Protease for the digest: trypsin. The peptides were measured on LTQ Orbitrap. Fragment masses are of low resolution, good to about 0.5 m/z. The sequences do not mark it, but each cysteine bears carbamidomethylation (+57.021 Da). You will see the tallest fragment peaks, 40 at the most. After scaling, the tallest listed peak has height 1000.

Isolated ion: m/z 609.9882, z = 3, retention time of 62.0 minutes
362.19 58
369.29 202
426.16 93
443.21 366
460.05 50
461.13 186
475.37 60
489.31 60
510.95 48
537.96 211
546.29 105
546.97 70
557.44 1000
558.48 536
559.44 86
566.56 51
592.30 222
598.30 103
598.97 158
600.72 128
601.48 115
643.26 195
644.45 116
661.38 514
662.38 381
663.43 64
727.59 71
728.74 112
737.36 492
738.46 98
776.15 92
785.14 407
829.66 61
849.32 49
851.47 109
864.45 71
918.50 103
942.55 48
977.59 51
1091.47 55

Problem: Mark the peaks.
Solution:
* 737.36 = y6
* 369.29 = y6++
* 851.47 = y7
* 426.16 = y7++
* 661.38 = y11++
* 728.74 = y12++
* 785.14 = y13++
* 849.32 = y14++
* 566.56 = y14+++
* 864.45 = b7
* 977.59 = b8
* 1091.47 = b9
* 546.29 = b9++
* 362.19 = y3-H2O
* 776.15 = y13-H2O++
* 829.66 = b14-H2O++
* 738.46 = y6 13C

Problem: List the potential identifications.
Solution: MQLK(+6)PMEINPEMLNK(+6) - 0.99

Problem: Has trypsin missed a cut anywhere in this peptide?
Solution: Zero missed sites.

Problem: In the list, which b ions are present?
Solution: b7, b8 and b9.

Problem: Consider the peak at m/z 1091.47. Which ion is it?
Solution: m/z 1091.47 is identified as b9, representing the first 9 residues (MQLKPMEIN), charge 1+.